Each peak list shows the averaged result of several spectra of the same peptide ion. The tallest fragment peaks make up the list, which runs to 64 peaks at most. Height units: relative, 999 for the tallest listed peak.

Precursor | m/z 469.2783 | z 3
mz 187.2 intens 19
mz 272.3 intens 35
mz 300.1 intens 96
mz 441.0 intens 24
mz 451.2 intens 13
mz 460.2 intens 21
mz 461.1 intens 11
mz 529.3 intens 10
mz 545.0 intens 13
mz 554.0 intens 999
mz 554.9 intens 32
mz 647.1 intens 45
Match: IWPELHGLLISK (90%)
Mods: none
Elemental formula: C68H108N16O16
Calculated monoisotopic mass: 1404.8129 Da
Order taken from the database: P3-E4, L5-L8, L9-K12
Labelled peaks: 460.2 y4, 441.0 y8^2+, 554.0 y10^2+, 647.1 y11^2+, 300.1 b2, 272.3 a2

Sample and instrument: The sample material stems from Schizosaccharomyces pombe. Fragmentation was carried out by CID. MS2 resolution: low (0.5 m/z tolerance).